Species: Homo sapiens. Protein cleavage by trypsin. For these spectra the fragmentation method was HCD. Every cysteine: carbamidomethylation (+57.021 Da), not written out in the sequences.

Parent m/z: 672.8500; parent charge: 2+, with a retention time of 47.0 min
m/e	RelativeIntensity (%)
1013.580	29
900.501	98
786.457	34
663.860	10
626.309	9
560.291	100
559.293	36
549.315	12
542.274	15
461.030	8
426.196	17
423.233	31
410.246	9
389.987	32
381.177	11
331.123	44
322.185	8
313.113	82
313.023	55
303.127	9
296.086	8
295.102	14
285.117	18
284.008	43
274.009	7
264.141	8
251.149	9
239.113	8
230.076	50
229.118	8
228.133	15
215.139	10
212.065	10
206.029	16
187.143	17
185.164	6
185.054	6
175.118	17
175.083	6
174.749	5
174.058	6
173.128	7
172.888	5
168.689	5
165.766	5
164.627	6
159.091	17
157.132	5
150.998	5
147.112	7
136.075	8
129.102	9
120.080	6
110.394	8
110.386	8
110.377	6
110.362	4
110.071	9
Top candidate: DNTINLIHTFR picked at isotope +1 [90%]
Formula: C59H94N18O18
Monoisotopic mass: 1342.6993 Da
Explained intensity: 57%
Protein: Actin-related protein 2/3 complex subunit 2 (ARPC2, O15144)
Position in protein: 238-248
Precursor neutral mass: 1343.685 Da (M+1 peak)
Residues whose order the peaks leave open: D1-N2
Peak assignments: [(110.071, "immonium H"), (120.080, "immonium F"), (175.118, "y1+"), (187.143, "internal-TI-CO"), (212.065, "b2-H2O+"), (215.139, "internal-TI"), (228.133, "internal-IN"), (230.076, "b2+"), (239.113, "internal-HT"), (251.149, "internal-IH"), (303.127, "a3+"), (313.113, "b3-H2O+"), (322.185, "y2+"), (331.123, "b3+"), (423.233, "y3+"), (426.196, "b4-H2O+"), (560.291, "y4+"), (786.457, "y6+"), (900.501, "y7+"), (1013.580, "y8+")]